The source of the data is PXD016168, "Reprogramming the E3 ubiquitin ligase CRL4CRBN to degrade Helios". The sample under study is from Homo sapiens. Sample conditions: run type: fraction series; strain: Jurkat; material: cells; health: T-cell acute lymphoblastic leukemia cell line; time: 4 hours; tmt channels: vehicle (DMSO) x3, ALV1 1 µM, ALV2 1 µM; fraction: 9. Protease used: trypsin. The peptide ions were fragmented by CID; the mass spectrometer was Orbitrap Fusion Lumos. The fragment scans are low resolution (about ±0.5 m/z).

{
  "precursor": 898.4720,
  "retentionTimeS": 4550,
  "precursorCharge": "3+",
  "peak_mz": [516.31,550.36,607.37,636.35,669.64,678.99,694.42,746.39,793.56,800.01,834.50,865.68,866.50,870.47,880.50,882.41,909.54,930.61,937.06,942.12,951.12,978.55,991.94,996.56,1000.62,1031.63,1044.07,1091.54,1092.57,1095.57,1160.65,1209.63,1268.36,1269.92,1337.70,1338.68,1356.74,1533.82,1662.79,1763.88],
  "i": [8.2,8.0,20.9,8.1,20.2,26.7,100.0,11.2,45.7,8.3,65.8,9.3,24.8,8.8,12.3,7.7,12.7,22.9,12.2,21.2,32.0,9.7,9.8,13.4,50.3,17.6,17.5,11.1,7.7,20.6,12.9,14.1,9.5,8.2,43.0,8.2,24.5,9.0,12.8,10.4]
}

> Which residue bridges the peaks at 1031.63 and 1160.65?
gap=129.02; residue=glutamate (E); residue mass=129.04

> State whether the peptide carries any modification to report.
Yes, the peptide has a TMT 6/10/11-plex tag on the N-terminus and a TMT 6/10/11-plex tag on K21.

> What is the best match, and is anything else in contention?
[TMT6plex]-LGTNMYSVNQPVETHVSGSSK[TMT6plex] [almost certain, 99%]

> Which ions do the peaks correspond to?
y3 +SSK[TMT6plex] (550.36), y4 +G (607.37), y5 +S (694.42), y6 +V (793.56), y7 +H (930.61), y8 +T (1031.63), y8^2 (516.31), y9 +E (1160.65), y11 +PV (1356.74), y11^2 (678.99), y13^2 +NQ (800.01), b5 (746.39), b6 +Y (909.54), b7 +S (996.56), b8 +V (1095.57), b9 +N (1209.63), b10 +Q (1337.70), b10^2 (669.64), b12 +PV (1533.82), b13 +E (1662.79), b14 +T (1763.88), b14^2 (882.41), b15^2 +H (951.12), b16^2 +V (1000.62), b17^2 +S (1044.07), b7-H2O (978.55), b15-H2O^2 (942.12), b10 M+1 (1338.68)

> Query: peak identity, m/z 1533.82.
m/z 1533.82 represents b12, namely the first 12 residues (LGTNMYSVNQPV), charge 1+.